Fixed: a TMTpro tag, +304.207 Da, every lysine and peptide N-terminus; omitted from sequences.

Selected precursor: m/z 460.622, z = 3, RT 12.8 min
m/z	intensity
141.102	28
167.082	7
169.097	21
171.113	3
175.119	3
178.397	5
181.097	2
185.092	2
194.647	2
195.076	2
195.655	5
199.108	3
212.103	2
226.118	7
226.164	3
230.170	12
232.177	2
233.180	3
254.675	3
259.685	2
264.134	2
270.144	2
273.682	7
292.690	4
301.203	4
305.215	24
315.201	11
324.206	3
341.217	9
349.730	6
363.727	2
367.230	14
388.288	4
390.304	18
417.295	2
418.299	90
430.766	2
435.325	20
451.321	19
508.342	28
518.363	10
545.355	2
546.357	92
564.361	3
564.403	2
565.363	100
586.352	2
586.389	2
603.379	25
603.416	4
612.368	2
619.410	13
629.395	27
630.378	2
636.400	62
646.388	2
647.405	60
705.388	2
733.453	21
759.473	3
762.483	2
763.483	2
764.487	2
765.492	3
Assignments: 451.321 is y1 +K, 226.164 is y1++, 508.342 is y2 +G, 254.675 is y2++, 565.363 is y3 +G, 636.400 is y4 +A, 733.453 is y5 +P, 367.230 is y5++, 418.299 is b1 +L, 546.357 is b2 +Q, 647.405 is b3 +T, 629.395 is b3-H2O, 630.378 is b3-NH3, 390.304 is a1, 518.363 is a2, 619.410 is a3, 141.102 is internal PA-CO, 169.097 is internal PA, 171.113 is internal TP-CO, 181.097 is internal TP-H2O, 199.108 is internal TP, 226.118 is internal PAG, 270.144 is internal TPA, 305.215 is tag ion
Shortlist:
1. LQTPAGGK - 99%
Elemental formula: C49[13C]14H108N12[15N]4O17
Calculated mass: 1378.8429 Da
Intensity explained: 78%
Residues whose order the peaks leave open: none

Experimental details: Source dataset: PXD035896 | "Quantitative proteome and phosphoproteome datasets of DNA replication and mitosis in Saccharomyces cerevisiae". The sample originates from Saccharomyces cerevisiae. Recorded for this sample: strain: W303; material: cells; genotype: wild type; medium: YEPD (yeast extract, peptone, glucose); method: TMT isobaric labelling. The proteins underwent trypsin digestion. Fragmentation was done with HCD.